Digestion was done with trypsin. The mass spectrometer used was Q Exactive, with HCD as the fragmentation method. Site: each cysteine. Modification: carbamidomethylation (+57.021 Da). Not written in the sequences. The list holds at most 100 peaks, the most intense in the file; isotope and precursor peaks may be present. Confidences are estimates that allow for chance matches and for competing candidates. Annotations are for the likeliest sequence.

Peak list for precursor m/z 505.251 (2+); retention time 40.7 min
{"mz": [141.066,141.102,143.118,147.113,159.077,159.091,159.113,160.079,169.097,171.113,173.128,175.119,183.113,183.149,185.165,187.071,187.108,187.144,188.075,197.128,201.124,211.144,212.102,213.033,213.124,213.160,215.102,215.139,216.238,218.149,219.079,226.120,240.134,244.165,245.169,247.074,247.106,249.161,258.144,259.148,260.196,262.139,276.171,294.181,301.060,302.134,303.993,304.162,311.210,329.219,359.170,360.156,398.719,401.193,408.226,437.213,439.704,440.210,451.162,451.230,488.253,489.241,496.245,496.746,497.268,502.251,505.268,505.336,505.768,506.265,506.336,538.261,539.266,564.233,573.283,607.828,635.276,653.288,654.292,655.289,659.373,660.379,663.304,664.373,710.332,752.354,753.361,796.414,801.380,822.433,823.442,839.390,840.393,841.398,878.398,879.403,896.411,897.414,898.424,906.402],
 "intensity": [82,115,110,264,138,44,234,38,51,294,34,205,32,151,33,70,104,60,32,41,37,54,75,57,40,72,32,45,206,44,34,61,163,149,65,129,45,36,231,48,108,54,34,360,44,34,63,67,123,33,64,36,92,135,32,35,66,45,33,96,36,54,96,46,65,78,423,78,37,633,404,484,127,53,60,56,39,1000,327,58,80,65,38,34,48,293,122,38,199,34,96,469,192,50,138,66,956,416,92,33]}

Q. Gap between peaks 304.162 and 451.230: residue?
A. The residue matching the gap of 147.068 is phenylalanine (F), residue mass 147.068.

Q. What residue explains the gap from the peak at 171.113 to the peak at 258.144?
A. The residue mass of serine (S) is 87.032, which matches the gap of 87.031.

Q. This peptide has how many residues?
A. 9 residues.

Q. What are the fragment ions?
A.
143.118	a2
159.113	int(SV-CO)
169.097	int(SV-H2O)
171.113	b2
175.119	y1
187.108	int(SV)
215.102	int(VD)
240.134	b3-H2O
258.144	b3
259.148	b3 13C
302.134	int(SVD)
304.162	y2
439.704	y8-H2O^2+
440.210	y8-H2O^2+ 13C
451.230	y3
496.245	precursor-H2O^2+
496.746	precursor-H2O^2+ 13C
538.261	y4
539.266	y4 13C
635.276	y5-H2O
653.288	y5
654.292	y5 13C
655.289	y5 13C2
752.354	y6
753.361	y6 13C
839.390	y7
840.393	y7 13C
841.398	y7 13C2
878.398	y8-H2O
879.403	y8-H2O 13C
896.411	y8
897.414	y8 13C
898.424	y8 13C2

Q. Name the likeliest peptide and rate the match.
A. LGSVDSFER
Reliability: very high
Other possibilities: nothing close

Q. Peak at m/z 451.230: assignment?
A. m/z 451.230 corresponds to y3, i.e. the last 3 residues (FER), charge 1+.

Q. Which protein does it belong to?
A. TBC1 domain family member 4 (TBC1D4, E1BPA1), residues 588 to 596.

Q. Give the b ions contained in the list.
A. b2 and b3.

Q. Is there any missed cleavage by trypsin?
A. Missed cleavages: none.